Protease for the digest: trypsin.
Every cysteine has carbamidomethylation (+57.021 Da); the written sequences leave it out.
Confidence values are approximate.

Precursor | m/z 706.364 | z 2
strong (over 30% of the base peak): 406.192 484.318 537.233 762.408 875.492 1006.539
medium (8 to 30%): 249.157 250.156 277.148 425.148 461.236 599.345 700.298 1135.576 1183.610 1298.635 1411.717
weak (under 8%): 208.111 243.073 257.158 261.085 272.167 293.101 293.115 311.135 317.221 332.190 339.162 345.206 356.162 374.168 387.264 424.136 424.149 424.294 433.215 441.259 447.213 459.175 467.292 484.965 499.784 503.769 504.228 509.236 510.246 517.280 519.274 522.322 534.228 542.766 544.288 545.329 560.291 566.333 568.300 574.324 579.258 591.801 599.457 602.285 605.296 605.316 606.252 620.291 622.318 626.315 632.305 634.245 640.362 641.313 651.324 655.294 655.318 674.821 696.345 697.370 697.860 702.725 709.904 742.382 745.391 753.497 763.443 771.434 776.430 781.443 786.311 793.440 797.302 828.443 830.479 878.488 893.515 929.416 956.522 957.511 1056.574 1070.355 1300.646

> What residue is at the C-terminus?
R = arginine.

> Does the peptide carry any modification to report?
No reportable modification.

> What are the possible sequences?
LYEMIYDPLVR, secure, 99%

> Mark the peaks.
{"a2": 249.157, "y2-NH3": 257.158, "b2": 277.148, "y3": 387.264, "b3": 406.192, "int. YEM": 424.149, "y4-NH3": 467.292, "y4": 484.318, "y8²⁺": 503.769, "a4": 509.236, "b4": 537.233, "y9²⁺": 568.300, "y5": 599.345, "b5-H2O": 632.305, "y10-NH3²⁺": 641.313, "precursor-H2O²⁺": 697.370, "precursor-NH3²⁺": 697.860, "y6-NH3": 745.391, "y6": 762.408, "y7": 875.492, "y8": 1006.539, "y9": 1135.576, "y10": 1298.635, "precursor": 1411.717}

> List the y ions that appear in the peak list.
y3, y4, y5, y6, y7, y8, y9 and y10.

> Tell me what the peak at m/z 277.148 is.
m/z 277.148 represents b2, namely the first 2 residues (LY), charge 1+.

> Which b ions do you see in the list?
b2, b3 and b4.

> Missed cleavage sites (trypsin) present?
No site was missed.